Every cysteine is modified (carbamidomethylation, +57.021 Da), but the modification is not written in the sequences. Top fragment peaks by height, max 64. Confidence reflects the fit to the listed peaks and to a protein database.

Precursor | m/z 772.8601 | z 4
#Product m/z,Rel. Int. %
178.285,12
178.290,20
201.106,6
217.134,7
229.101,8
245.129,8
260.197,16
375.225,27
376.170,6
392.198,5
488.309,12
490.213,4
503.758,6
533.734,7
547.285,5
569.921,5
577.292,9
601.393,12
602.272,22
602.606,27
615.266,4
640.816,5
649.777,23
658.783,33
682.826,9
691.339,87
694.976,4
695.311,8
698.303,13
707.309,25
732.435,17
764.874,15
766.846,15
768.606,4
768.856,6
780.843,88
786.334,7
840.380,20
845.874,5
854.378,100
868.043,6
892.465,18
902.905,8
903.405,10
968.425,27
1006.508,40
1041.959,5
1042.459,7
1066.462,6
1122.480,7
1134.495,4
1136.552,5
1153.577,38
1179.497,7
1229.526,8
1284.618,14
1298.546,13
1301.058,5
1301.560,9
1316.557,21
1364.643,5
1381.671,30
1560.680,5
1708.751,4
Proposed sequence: GDIHYHDLDYSPFFPMFNCMLIDLK
Assignment confidence: very strong
Next best: none
PTMs: only the fixed ones | Calculated monoisotopic mass: 3087.3969 Da | Share of listed intensity explained: 89% | Bonds covered: 15 of 24 | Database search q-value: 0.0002 | Order taken from the database: G1-D9, L24-K25
Fragment ions: y2 at 260.197; y3 at 375.225; y4 at 488.309; y5 at 601.393; y6 at 732.435; y7 at 892.465; y8 at 1006.508; y8(2+) at 503.758; y9 at 1153.577; y9(2+) at 577.292; y10 at 1284.618; y11 at 1381.671; y11(2+) at 691.339; y12(2+) at 764.874; b9 at 1066.462; b9(2+) at 533.734; b10 at 1229.526; b10(2+) at 615.266; b11 at 1316.557; b11(2+) at 658.783; b12(2+) at 707.309; b13 at 1560.680; b13(2+) at 780.843; b14(2+) at 854.378; b14(3+) at 569.921; b15(2+) at 902.905; b15(3+) at 602.272; b16(2+) at 968.425; b17(2+) at 1041.959; b17(3+) at 694.976; b19(3+) at 786.334; b21(2+) at 1301.058; y9-17 at 1136.552; y11-17 at 1364.643; y11-17(2+) at 682.826; b11-18 at 1298.546; b11-18(2+) at 649.777; b12-18(2+) at 698.303; parent-17(4+) at 768.606; internal-PM-28 at 201.106; internal-PF-28 at 217.134; internal-PM at 229.101; internal-PF at 245.129; internal-FPM at 376.170; internal-PFF at 392.198; internal-PMFN at 490.213; b15(3+) isotope at 602.606; b17(3+) isotope at 695.311; parent-17(4+) isotope at 768.856; b15(2+) isotope at 903.405; b17(2+) isotope at 1042.459; b21(2+) isotope at 1301.560

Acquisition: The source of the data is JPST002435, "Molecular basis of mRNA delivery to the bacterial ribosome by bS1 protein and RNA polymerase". The sample was obtained from Escherichia coli. Conditions of this sample: fraction: peptide SEC fraction 6. Protein cleavage by trypsin. Spectra were acquired by HCD fragmentation; the instrument was Orbitrap Fusion Lumos.